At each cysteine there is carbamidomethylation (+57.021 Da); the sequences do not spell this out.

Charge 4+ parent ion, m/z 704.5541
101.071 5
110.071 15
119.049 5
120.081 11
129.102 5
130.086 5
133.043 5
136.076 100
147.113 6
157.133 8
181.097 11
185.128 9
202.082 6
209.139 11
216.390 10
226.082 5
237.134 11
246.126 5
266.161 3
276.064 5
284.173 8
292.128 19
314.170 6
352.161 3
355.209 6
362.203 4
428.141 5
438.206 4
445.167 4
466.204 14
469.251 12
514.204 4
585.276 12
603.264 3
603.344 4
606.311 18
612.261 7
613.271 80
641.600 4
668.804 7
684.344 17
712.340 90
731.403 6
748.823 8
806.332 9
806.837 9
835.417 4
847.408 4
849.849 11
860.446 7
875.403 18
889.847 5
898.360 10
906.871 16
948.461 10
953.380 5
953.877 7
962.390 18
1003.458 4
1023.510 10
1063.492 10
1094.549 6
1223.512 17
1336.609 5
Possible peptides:
1. HVDGGFVYQNSDCICDNEVHNAHK (confidence 99%)
Modified residues: only the fixed ones
Monoisotopic mass: 2814.1875 Da
Intensity explained: 83%
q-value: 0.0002
Neutral mass: 2814.187 Da
Order taken from the database: H1-V2, N17-V19
Marked peaks:
101.071 5 Imm-Q
110.071 15 Imm-H
119.049 5 ?
120.081 11 Imm-F
129.102 5 y1-H2O
130.086 5 y1-NH3
133.043 5 Imm-C(cam)
136.076 100 Imm-Y
147.113 6 y1
157.133 8 ?
181.097 11 ?
185.128 9 ?
202.082 6 internal NS
209.139 11 a2
216.390 10 ?
226.082 5 ?
237.134 11 b2
246.126 5 ?
266.161 3 y2-H2O
276.064 5 internal DC
284.173 8 y2
292.128 19 internal YQ
314.170 6 ?
352.161 3 b3
355.209 6 y3
362.203 4 ?
428.141 5 ?
438.206 4 b8²⁺
445.167 4 internal QNSD
466.204 14 b5
469.251 12 y4
514.204 4 ?
585.276 12 a6
603.264 3 y10-H2O²⁺
603.344 4 ?
606.311 18 y5
612.261 7 y10²⁺
613.271 80 b6
641.600 4 ?
668.804 7 y11²⁺
684.344 17 a7
712.340 90 b7
731.403 6 ?
748.823 8 y12²⁺
806.332 9 y13²⁺
806.837 9 y13²⁺ 13C
835.417 4 ?
847.408 4 a8
849.849 11 y14²⁺
860.446 7 ?
875.403 18 b8
889.847 5 ?
898.360 10 y15-NH3²⁺
906.871 16 y15²⁺
948.461 10 y8
953.380 5 ?
953.877 7 ?
962.390 18 y16-NH3²⁺
1003.458 4 b9
1023.510 10 ?
1063.492 10 y9
1094.549 6 ?
1223.512 17 y10
1336.609 5 y11

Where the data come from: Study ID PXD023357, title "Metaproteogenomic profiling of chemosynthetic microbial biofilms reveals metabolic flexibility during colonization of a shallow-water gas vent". Sample details: organism: microbial mat metagenome (Epsilon- and Gammaproteobacteria); material: filamentous microbial biofilm; setting: shallow-water marine gas vent, about 3 m depth; extract: total protein, Laemmli buffer and urea, in-gel trypsin digest; method: label-free nanoLC-MS/MS, C18, Q Exactive HF, data-dependent acquisition. The protease here was trypsin.